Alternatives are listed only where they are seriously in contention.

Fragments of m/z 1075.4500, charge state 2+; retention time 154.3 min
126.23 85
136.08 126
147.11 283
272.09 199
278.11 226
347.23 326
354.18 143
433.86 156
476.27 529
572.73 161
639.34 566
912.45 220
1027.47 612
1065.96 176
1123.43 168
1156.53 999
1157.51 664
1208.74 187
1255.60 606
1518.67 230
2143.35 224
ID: DSSSQENM[Oxidation]VEDC[Carbamidomethyl]LYETVK - probable, 90%
Mods: oxidation on M8 and carbamidomethylation on C12
Calculated mass: 2148.8827 Da
Mass error: +1.3 ppm
Bond coverage: 8 of 17
Residues the ladder does not order: D1-M8, C12-L13, T16-V17
Peaks accounted for: y9 = 1156.53, y8 = 1027.47, y10 = 1255.60, y5 = 639.34, y4 = 476.27, y3 = 347.23, y1 = 147.11, y7 = 912.45, b3-H2O = 272.09, b10 = 1123.43, imm(Y) = 136.08

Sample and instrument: Sample source (organism): Homo sapiens. Sample conditions: strain: HEK293T; material: cells; method: Q Exactive, data-dependent MS/MS. Enzymatic digestion was performed using trypsin. These are HCD spectra.